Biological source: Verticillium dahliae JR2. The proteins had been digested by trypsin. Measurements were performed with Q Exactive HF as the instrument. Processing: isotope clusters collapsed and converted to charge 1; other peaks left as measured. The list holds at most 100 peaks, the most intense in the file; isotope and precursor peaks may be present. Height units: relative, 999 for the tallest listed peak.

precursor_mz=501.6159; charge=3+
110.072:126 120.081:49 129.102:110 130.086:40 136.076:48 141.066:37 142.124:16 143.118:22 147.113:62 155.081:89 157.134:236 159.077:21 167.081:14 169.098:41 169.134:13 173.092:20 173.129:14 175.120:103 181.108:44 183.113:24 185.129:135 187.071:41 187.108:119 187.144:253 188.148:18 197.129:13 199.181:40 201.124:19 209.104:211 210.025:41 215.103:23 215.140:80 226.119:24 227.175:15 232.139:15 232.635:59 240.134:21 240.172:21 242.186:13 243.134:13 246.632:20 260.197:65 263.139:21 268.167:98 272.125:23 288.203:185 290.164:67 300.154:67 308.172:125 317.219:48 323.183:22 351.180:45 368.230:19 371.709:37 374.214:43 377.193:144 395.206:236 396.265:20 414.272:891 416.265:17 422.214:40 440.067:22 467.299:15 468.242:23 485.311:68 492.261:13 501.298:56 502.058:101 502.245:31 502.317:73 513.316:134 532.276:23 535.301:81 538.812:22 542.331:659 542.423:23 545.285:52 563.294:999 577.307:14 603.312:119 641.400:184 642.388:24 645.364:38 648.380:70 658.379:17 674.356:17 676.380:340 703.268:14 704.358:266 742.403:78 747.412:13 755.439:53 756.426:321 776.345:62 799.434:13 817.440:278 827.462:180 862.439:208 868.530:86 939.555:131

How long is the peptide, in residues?
It contains 16 residues.

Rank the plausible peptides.
HAVSPALADVGAPGLK
Reliability: 0.99

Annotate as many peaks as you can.
110.072,imm H
129.102,y_1-H2O
130.086,y_1-NH3
147.113,y_1
155.081,int. PG
157.134,int. AL-CO
159.077,int. AD-CO
169.098,int. PA
181.108,a_2
185.129,int. AL
187.071,int. AD
187.108,int. VS
209.104,b_2
215.103,int. DV
226.119,int. GAP
242.186,y_2-H2O
246.632,b_5++
260.197,y_2
268.167,int. PGL
272.125,int. DVG
290.164,b_3-H2O
300.154,int. LAD
308.172,b_3
317.219,y_3
374.214,b_8++
377.193,b_4-H2O
395.206,b_4
414.272,y_4
485.311,y_5
492.261,b_5
535.301,a_6
542.331,y_6
545.285,b_12++
563.294,b_6
641.400,y_7
648.380,a_7
676.380,b_7
747.412,b_8
756.426,y_8
827.462,y_9
862.439,b_9

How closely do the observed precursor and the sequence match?
Error +0.4 ppm vs. calculated m/z 501.6157.

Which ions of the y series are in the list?
y1, y2, y3, y4, y5, y6, y7, y8 and y9.

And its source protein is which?
Uncharacterized protein (VDGE_09907, A0A366PUK4), residues 65 to 80 (shared; other genes: 1).

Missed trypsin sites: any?
None.